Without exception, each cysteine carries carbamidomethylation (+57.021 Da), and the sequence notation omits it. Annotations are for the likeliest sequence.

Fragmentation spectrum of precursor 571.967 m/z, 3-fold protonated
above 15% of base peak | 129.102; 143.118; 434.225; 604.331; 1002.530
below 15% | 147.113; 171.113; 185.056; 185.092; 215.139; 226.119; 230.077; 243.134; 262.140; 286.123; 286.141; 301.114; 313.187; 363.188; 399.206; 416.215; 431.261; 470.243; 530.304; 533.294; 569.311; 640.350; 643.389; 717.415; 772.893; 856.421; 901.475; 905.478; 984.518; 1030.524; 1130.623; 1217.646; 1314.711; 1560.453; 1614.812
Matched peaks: 129.10 -> y1-H2O, 143.12 -> a2, 147.11 -> y1, 171.11 -> b2, 185.09 -> PS internal, 230.08 -> DN internal, 262.14 -> y2, 286.12 -> PGM internal, 286.14 -> b3, 301.11 -> ADN internal, 313.19 -> PSK internal, 363.19 -> y3, 399.21 -> PGML internal, 416.22 -> y4-H2O, 434.23 -> y4, 470.24 -> PGMLA internal, 533.29 -> y5, 569.31 -> PGMLAV internal, 604.33 -> y6, 717.42 -> y7, 905.48 -> y9, 984.52 -> y10-H2O, 1002.53 -> y10, 1130.62 -> y11, 1314.71 -> y13, 1614.81 -> y16
Candidate: VADNPSKPGMLAVATDK [99%]
Elemental formula: C73H124N20O25S
Calculated mass: 1712.8767 Da
Explained intensity: 83%
Bond coverage: 14 of 16
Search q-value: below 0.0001
Neutral mass: 1712.879 Da
Probably co-isolated: IEEELGVQAR, charge 2, m/z 572.30; its peaks: 243.13 -> b2, 530.30 -> y5, 643.39 -> y6, 901.48 -> y8, 1030.52 -> y9

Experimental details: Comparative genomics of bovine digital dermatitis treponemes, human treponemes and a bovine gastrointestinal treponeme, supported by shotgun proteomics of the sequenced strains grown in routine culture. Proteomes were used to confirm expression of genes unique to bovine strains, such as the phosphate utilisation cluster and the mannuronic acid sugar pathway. Experimental condition: organism: Treponema phagedenis; material: cell pellet. Cleaved with trypsin. Spectra were acquired on Q Exactive.